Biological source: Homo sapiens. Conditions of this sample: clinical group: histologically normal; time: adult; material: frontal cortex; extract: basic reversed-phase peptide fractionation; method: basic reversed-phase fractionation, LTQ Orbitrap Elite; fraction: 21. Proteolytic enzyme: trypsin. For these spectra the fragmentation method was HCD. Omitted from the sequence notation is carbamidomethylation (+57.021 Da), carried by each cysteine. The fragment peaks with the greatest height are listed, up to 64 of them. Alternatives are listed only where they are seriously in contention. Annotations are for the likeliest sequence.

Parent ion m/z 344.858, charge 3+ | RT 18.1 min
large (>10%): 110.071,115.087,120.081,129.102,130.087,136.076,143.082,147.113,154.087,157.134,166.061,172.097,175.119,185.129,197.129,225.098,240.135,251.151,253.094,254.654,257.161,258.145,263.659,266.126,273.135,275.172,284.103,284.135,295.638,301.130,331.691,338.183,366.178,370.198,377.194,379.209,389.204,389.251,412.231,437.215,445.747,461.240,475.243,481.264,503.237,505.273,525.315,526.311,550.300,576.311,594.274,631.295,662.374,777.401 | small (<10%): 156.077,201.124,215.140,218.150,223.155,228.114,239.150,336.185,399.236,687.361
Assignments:
- y1, 147.113
- y2, 275.172
- y3, 412.231
- y4, 525.315
- y5, 662.374
- y5++, 331.691
- y6, 777.401
- y6++, 389.204
- y7++, 445.747
- y8++, 481.264
- b2, 143.082
- y1-H2O, 129.102
- y1-NH3, 130.087
- y2-H2O, 257.161
- y2-NH3, 258.145
- a2, 115.087
- internal IDH, 366.178
- internal LHQ, 379.209
- internal AIDH, 437.215
- internal DHLH, 503.237
- immonium H, 110.071
Potential peptides:
  AAIDHLHQK (0.99)
Mods: none
Molecular formula: C45H73N15O13
Calculated monoisotopic mass: 1031.5512 Da
Intensity explained: 44%
Protein's organism: Homo sapiens
Order not shown by the fragments: none